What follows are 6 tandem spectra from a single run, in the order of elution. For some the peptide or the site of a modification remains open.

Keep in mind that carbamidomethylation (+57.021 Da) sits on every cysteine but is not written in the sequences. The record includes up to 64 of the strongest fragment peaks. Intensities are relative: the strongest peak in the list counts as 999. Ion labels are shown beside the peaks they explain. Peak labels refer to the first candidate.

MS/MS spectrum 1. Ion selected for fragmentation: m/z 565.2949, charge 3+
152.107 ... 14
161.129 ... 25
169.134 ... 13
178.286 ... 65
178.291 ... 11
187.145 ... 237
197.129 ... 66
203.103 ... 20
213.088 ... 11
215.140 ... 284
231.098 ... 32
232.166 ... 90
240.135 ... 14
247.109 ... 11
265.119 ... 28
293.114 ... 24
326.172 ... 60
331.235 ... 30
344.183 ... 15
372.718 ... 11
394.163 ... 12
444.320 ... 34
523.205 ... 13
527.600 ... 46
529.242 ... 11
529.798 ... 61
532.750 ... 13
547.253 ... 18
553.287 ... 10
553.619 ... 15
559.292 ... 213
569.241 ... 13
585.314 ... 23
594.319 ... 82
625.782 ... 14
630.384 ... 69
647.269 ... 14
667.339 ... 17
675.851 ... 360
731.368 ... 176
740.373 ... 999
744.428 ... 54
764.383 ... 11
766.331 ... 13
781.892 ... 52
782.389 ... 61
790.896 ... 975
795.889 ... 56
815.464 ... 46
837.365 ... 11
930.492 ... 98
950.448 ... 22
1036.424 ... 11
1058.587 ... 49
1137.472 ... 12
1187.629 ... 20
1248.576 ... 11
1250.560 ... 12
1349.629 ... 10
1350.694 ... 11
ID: not identified

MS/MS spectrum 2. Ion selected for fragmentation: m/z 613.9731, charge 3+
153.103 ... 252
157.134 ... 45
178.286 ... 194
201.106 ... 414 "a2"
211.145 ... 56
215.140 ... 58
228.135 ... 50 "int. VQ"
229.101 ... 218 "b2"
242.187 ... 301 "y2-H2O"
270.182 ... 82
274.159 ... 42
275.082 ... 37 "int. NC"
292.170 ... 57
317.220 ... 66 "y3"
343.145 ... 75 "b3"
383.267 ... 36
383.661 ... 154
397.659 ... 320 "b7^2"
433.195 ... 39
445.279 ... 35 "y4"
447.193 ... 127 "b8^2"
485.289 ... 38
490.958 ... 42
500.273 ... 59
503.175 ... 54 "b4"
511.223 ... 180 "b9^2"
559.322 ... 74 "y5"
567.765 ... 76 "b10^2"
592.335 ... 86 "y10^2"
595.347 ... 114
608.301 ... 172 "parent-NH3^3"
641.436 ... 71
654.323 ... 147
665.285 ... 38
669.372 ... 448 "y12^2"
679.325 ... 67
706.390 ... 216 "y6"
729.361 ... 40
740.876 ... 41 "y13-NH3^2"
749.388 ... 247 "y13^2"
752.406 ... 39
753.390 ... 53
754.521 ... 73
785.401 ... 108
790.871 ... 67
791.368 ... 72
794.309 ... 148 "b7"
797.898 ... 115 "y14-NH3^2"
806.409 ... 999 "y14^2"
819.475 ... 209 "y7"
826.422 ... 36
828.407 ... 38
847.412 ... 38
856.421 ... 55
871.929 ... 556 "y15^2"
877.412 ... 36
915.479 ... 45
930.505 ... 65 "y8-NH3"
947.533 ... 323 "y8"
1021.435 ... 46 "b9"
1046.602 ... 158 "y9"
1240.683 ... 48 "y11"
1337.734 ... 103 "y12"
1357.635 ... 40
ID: PMNCPGHVQIFNQGLK, probability 0.99

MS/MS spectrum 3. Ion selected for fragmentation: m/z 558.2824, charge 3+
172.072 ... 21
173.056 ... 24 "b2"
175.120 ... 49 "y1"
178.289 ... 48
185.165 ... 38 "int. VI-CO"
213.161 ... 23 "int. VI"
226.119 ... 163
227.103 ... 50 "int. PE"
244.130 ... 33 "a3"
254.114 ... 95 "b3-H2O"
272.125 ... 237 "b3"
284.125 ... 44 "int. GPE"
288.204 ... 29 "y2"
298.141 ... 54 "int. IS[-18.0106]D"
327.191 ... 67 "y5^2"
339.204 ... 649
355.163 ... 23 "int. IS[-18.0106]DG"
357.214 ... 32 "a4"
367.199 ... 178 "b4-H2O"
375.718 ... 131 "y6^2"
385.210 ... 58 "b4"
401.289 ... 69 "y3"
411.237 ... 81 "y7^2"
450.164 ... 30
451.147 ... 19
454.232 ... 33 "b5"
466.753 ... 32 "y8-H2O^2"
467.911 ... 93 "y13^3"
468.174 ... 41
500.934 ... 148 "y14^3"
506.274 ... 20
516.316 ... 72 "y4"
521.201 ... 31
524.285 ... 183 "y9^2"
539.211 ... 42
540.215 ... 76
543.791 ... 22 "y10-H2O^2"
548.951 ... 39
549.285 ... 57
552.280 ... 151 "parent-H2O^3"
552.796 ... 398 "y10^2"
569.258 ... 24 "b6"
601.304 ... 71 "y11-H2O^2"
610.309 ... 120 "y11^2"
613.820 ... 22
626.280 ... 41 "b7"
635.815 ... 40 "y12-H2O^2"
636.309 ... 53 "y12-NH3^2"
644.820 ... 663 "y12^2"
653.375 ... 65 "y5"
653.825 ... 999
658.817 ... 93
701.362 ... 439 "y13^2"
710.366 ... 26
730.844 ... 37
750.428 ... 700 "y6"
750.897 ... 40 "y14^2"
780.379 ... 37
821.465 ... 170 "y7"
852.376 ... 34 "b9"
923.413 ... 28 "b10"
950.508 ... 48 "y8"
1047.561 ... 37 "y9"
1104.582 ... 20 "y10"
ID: GDVIS[-18.0106]DGPEAPHDILR, probability 0.65; alternatively GDVISD[-18.0106]GPEAPHDILR, probability 0.20

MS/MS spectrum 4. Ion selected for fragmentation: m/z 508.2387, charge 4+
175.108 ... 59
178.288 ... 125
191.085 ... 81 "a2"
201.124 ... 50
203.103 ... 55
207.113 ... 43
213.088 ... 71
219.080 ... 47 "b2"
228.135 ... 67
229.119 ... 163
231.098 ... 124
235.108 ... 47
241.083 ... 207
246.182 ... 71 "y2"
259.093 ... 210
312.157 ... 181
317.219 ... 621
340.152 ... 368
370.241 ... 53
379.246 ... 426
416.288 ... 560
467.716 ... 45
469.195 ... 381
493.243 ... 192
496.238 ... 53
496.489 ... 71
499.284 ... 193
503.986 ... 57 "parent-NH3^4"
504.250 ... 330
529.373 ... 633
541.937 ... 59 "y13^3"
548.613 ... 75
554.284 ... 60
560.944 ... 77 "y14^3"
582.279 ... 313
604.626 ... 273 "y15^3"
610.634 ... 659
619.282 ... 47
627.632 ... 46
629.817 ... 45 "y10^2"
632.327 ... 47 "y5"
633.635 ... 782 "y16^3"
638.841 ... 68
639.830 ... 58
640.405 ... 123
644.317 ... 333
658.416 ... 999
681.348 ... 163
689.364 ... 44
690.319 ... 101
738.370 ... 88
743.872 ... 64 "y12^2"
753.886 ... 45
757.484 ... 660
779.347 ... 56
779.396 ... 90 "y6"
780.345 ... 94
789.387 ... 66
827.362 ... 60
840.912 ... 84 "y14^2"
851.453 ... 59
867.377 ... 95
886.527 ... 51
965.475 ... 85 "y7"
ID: MSMGHEVVGHWFNE[+14.0157]EVK, probability 0.45; alternatively MSMGHEVVGHWFNEE[+14.0157]VK, probability 0.45

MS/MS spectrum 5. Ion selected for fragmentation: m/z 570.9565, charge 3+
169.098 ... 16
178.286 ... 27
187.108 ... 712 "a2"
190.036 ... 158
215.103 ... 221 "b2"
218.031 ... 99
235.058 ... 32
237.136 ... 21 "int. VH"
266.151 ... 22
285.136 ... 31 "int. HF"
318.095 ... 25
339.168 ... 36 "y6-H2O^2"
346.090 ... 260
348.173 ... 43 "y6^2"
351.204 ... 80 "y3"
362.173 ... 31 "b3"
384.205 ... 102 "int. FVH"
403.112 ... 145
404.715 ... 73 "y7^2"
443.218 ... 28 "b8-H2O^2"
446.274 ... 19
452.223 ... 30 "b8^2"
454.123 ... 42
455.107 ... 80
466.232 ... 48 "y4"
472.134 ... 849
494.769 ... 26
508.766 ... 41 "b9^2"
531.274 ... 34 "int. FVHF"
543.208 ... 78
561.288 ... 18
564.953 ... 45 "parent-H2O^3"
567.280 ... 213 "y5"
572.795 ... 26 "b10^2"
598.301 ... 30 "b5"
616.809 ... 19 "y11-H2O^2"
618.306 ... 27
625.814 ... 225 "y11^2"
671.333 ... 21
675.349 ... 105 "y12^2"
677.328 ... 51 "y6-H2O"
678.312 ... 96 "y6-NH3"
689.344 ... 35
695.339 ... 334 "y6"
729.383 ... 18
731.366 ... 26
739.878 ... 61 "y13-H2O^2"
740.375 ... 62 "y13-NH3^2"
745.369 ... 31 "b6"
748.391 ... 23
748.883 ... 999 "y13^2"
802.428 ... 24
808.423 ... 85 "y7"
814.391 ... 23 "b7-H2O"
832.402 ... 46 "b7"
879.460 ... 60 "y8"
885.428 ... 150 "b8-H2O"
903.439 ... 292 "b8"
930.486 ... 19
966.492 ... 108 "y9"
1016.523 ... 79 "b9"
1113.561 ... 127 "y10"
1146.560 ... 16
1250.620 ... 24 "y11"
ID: DVFVHFSAIQTN[+0.9840]GFK, probability 0.99

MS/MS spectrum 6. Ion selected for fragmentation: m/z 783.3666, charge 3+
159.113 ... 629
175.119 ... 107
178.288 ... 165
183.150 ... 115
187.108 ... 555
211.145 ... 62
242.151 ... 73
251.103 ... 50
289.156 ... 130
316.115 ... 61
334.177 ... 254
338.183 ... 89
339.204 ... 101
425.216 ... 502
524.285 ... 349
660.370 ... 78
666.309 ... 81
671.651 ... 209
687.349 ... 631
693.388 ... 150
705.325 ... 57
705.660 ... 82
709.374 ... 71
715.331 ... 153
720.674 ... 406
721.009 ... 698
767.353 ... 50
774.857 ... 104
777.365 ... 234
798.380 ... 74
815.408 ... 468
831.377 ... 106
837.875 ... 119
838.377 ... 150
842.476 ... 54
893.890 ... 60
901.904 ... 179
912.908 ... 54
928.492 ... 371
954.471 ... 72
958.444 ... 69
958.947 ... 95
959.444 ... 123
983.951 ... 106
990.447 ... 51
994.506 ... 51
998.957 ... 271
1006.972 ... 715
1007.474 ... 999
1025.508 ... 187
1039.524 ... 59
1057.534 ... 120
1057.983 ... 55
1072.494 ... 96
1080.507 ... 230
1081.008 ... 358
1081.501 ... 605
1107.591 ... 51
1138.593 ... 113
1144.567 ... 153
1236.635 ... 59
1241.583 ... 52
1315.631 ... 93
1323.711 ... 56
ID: unknown

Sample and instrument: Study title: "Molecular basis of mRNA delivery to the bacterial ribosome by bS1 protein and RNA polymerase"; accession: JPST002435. Species sampled: Escherichia coli. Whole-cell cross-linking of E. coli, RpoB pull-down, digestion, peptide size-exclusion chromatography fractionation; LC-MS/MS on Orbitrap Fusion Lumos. Recorded for this sample: fraction: peptide SEC fraction 10. Enzymatic digestion was performed using trypsin. Fragmentation was carried out by HCD, with Orbitrap Fusion Lumos as the instrument.